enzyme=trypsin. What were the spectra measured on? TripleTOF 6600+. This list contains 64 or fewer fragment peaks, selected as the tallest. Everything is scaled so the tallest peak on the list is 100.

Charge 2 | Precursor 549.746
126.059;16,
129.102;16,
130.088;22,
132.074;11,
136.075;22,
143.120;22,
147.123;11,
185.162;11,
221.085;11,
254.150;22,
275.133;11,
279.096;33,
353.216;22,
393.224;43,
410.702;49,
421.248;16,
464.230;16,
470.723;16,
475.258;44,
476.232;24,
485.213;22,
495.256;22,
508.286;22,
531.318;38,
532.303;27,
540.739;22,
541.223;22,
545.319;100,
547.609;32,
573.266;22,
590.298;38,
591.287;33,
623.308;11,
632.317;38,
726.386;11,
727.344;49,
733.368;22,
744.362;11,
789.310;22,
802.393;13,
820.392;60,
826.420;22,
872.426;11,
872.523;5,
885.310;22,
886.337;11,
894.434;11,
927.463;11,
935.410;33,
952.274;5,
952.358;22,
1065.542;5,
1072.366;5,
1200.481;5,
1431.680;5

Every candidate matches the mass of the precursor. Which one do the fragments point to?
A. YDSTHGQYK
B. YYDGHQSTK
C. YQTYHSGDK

A. Number of matched b and y ions: 8 for A, 1 for B and 1 for C.

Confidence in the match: 99%
Peak identities: y1-18 129.102, y1-17 130.088, Imm-Y 136.075, b2 279.096, y7^2 410.702, y4 495.256, prec-18^2 540.739, prec-17^2 541.223, y5 632.317, y6 733.368, b7 789.310, y7-18 802.393, y7 820.392, y8 935.410